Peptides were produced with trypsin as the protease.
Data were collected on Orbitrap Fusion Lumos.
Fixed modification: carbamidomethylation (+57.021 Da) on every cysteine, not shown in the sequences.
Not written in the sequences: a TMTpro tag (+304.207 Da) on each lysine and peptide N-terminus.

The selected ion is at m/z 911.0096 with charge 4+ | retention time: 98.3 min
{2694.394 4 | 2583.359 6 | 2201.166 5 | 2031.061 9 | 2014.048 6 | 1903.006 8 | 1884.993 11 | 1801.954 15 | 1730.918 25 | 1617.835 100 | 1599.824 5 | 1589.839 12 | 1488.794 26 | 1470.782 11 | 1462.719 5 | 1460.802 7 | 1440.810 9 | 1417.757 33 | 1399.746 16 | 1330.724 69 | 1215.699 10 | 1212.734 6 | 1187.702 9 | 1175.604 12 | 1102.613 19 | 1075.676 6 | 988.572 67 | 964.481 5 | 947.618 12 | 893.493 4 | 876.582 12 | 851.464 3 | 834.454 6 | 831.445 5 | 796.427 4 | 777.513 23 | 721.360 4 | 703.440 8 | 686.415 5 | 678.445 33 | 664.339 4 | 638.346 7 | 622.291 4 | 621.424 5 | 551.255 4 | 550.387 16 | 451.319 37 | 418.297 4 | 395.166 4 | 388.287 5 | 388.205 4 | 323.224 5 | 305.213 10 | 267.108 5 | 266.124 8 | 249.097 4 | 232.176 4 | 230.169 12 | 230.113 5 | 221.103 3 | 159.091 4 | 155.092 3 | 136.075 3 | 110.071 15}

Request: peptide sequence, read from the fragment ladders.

Precursor: m/z 911.0096; charge: 4+; neutral mass: 3640.009 Da.

y series (read from the C-terminus; start 19.018, water plus a proton):
y1 451.319: +432.301 = K(+304.21)
y2 550.387: +99.068 = V
y3 621.424: +71.037 = A
y4 678.445: +57.021 = G
y5 777.513: +99.068 = V
y6 876.582: +99.069 = V
y7 947.618: +71.036 = A
y8 1075.676: +128.058 = Q
y9 1212.734: +137.058 = H
MH+ minus the last y ion: 2428.28 = an unread stretch

Stepping through the b ions from the N-terminus, beginning from a proton (1.007):
b 703.440: +702.433 = an unread stretch
b 988.572: +285.132 = tentatively E + R, or V + W, order unknown
b 1102.613: +114.041 = a mass that would fit N, or G + G
b 1215.699: +113.086 = L/I
b 1330.724: +115.025 = D
b 1417.757: +87.033 = S
b 1488.794: +71.037 = A
b 1617.835: +129.041 = E
b 1730.918: +113.083 = L/I
b 1801.954: +71.036 = A
b 1903.006: +101.052 = T
b 2031.061: +128.055 = Q
b 2201.166: +170.105 = tentatively A + V, or G + L/I, order unknown
b 2694.394: +493.228 = an unread stretch

The complement of y 1212.734 lies 228.12 from b 2201.166: tentatively D + L/I, or E + V, order unknown

From these steps alone: {702.433}{285.132}{114.041}LDSAELATQ{170.105}{228.12}HQAVVGAVK. L stands for leucine or isoleucine, which have the same mass.

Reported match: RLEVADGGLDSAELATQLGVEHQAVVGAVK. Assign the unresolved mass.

The gap of 702.433 is [TMTpro]-RLE, calculated 702.435.
The gap of 285.132 is VAD, calculated 285.132.
The gap of 114.041 is GG, calculated 114.043.
The gap of 170.105 is LG, calculated 170.106.
The gap of 228.12 is VE, calculated 228.111.
Whole peptide: calculated 3640.008 Da, measured 3640.009.

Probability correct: 0.99
Peak annotations: 1617.835 is b13, 1330.724 is b10, 988.572 is b6, 451.319 is y1, 678.445 is y4, 1417.757 is b11, 1488.794 is b12, 1730.918 is b14, 777.513 is y5, 1102.613 is b8, 1399.746 is b11-H2O, 550.387 is y2, 1801.954 is b15, 110.071 is imm. H, 947.618 is y7, 876.582 is y6, 1589.839 is a13, 1884.993 is b16-H2O, 1470.782 is b12-H2O, 305.213 is cleaved tag, 1215.699 is b9, 1187.702 is a9, 2031.061 is b17, 266.124 is HQ internal, 703.440 is b3, 1903.006 is b16, 1460.802 is a12, 2014.048 is b17-NH3, 1075.676 is y8, 1212.734 is y9, 621.424 is y3, 2201.166 is b19, 686.415 is b3-NH3, 267.108 is EH internal, 230.113 is TQ internal, 1599.824 is b13-H2O, 249.097 is EH-H2O internal, 2694.394 is b23, 395.166 is EHQ internal